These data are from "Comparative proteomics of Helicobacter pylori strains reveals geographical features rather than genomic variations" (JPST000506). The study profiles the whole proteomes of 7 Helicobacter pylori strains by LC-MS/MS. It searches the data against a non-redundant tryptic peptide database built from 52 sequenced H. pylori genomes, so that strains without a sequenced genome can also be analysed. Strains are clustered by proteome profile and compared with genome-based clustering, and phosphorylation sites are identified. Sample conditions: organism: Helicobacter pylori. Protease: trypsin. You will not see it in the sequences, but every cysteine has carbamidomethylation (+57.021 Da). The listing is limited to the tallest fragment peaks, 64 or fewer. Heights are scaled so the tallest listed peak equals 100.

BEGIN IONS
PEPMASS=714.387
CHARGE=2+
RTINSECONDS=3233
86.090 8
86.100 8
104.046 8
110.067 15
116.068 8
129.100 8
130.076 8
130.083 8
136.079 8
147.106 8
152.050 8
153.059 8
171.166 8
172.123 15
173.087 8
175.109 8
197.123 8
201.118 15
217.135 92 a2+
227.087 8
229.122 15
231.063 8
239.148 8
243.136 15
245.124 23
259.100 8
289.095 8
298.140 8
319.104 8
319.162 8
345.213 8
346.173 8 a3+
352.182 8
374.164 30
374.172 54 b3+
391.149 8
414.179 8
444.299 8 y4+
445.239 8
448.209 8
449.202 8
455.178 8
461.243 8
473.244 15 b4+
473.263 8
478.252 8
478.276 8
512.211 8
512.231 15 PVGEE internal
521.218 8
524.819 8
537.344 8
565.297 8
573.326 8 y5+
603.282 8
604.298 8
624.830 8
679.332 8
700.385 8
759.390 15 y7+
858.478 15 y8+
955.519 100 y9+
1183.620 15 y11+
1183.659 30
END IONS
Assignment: MIEVPVGEEVLGR, probability 0.99
Modified residues: none | Elemental formula: C62H106N16O20S | Monoisotopic mass: 1426.7490 Da | Matched intensity: 41% | Bonds covered: 7 of 12 | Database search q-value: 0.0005 | Source protein: ATP synthase subunit beta (atpD, P55988) | Measured neutral mass: 1426.759 Da